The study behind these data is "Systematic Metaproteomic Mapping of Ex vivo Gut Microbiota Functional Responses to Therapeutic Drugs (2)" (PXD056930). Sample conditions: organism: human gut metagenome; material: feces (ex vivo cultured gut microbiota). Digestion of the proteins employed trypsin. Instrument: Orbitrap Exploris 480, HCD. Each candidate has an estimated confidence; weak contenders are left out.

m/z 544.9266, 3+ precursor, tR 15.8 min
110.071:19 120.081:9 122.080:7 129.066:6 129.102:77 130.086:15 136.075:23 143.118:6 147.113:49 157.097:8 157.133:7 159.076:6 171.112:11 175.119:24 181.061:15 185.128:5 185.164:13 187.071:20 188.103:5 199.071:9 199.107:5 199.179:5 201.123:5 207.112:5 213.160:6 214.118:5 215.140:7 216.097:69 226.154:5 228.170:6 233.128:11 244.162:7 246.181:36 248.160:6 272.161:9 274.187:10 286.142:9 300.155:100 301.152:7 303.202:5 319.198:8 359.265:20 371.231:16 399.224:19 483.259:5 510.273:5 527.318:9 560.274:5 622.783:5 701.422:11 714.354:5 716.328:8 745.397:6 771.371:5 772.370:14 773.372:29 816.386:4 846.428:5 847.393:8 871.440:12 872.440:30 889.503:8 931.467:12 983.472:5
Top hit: KPYPDDADQYHGVK (confident)
Modifications: none | Elemental formula: C73H105N19O24 | Error: -0.0 ppm | Backbone bonds with an ion: 7 of 13 | Order not shown by the fragments: K1-P2, P4-D5, A7-H11
Ions assigned: 110.071 is imm(H) | 129.102 is y1-18 | 130.086 is y1-17 | 136.075 is imm(Y) | 147.113 is y1 | 226.154 is b2 | 228.170 is y2-18 | 246.181 is y2 | 301.152 is b5^2+ | 303.202 is y3 | 622.783 is y11^2+ | 714.354 is y6-17 | 716.328 is b6